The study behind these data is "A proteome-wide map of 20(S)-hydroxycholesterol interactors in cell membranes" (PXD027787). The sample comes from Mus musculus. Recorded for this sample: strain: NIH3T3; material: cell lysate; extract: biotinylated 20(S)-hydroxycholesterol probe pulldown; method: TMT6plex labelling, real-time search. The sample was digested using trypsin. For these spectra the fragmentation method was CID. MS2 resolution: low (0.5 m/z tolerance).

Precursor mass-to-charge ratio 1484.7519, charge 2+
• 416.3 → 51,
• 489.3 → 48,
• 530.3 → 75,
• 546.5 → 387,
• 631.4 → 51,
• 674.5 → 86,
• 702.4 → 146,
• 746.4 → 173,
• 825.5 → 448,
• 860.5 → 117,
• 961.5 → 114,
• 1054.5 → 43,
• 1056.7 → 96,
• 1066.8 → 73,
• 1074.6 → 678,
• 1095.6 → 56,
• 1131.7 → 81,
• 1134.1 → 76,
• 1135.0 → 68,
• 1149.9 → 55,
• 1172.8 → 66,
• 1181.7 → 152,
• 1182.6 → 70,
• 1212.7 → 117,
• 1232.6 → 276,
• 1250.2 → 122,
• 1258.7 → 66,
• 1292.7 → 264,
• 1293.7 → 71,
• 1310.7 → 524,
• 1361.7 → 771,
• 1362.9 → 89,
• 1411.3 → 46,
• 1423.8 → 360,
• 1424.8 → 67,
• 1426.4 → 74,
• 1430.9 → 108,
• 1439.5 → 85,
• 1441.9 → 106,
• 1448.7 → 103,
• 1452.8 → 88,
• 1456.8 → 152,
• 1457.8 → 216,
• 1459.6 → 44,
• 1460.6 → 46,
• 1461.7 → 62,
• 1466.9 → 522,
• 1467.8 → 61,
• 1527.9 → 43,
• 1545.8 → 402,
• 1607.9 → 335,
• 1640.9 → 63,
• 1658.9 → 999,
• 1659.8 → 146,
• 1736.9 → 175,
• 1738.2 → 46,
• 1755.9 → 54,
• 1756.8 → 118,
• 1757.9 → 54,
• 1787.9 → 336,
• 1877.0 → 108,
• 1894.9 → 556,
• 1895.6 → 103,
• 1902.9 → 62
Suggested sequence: (+229.16)-WNTDNTLGTEIAIEDQIC(+47.98)QGLK(+229.16) (90%)
Modified residues: a TMT 6/10/11-plex tag on the N-terminus, trioxidation on C18 and a TMT 6/10/11-plex tag on K22; Chemical formula: C121[13C]8H208N30[15N]2O45S; Theoretical neutral mass: 2967.4901 Da; Precursor error: -0.3 ppm; Bond coverage: 18 of 21; Protein: Non-selective voltage-gated ion channel VDAC2 (Vdac2, Q60930); Residues: 87-108; Organism: Mus musculus
Assigned peaks: 1658.9 b13, 1361.7 b10, 1074.6 b7, 1894.9 y15, 1310.7 y9, 825.5 y5, 1545.8 b12, 546.5 y3, 1423.8 y10, 1787.9 b14, 1607.9 y12, 1232.6 b9, 1292.7 y9-H2O, 1457.8 b11-NH3, 1736.9 y13, 746.4 b4, 1181.7 y8, 1456.8 b11-H2O, 1659.8 b13 iso1, 860.5 b5, 961.5 b6, 1877.0 y15-H2O, 1056.7 b7-H2O, 1362.9 b10 iso1, 674.5 y4, 1131.7 b8, 530.3 b2, 1182.6 y8 iso1, 1424.8 y10 iso1, 1640.9 b13-H2O, 1902.9 b15, 631.4 b3, 416.3 b1, 489.3 y2, 1527.9 b12-H2O